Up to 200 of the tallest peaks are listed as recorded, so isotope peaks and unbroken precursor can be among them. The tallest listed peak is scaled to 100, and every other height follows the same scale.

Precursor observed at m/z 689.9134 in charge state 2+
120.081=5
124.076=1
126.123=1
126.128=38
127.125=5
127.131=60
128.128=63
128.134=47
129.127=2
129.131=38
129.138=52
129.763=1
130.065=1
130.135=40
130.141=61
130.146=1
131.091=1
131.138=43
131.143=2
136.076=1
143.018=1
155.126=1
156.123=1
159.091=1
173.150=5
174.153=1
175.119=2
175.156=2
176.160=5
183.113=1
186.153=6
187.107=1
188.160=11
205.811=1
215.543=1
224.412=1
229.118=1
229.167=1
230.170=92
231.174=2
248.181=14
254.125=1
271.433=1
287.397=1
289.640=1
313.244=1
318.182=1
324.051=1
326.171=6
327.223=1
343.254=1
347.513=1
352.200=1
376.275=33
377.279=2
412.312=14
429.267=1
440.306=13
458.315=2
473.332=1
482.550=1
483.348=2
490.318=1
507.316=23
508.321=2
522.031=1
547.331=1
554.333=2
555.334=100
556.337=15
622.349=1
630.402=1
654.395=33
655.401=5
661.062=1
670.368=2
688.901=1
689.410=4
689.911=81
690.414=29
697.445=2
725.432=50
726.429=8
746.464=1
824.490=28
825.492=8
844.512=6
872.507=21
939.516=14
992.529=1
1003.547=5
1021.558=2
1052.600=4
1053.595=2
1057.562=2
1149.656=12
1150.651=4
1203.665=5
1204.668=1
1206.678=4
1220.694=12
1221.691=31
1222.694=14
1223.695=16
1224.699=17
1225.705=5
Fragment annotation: b_3 = 555.334, intact tag = 230.170, parent^2+ = 689.911, reporter ion = 128.128, reporter ion = 130.141, reporter ion = 127.131, reporter ion = 129.138, b_5 = 725.432, reporter ion = 128.134, reporter ion = 131.138, reporter ion = 130.135, reporter ion = 126.128, reporter ion = 129.131, y_1 = 376.275, parent^2+ 13C = 690.414, y_5 = 824.490, y_2 = 507.316, b_6 = 872.507, b_3 13C = 556.337, a_2 = 412.312, y_6 = 939.516, b_2 = 440.306, b_5 13C = 726.429, y_5 13C = 825.492, a_6 = 844.512, b_7 = 1003.547, reporter ion = 127.125, Imm-F = 120.081, y_7 = 1052.600, reporter ion = 131.143, intact tag 13C = 231.174, y_2 13C = 508.321, reporter ion = 129.127, y_7 13C = 1053.595, a_5 = 697.445, y_1 13C = 377.279, reporter ion = 130.146, reporter ion = 126.123, VAF internal = 318.182, b_1 = 327.223, LD internal = 229.118
Peptide matches:
- (tmt)-PLDVAFMK(tmt) - very high
Formula: C59[13C]8H109N11[15N]2O15S; Calculated mass: 1377.8096 Da; Precursor error: +1.9 ppm; Matched intensity: 79%; Bonds covered: 6 of 7; From protein: Septin-2 (SEPTIN2, Q15019); Observed mass: 1377.812 Da

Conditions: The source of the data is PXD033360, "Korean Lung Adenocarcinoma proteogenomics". In terms of species, the sample is from Homo sapiens. Sample conditions: material: lung tissue; clinical group: never-smoker lung adenocarcinoma without EGFR or ALK alteration; extract: tryptic peptides, high-pH reversed-phase fraction, global proteome; fraction: 19. Protein digestion was performed with trypsin. Spectra were acquired by HCD fragmentation; the instrument was Q Exactive.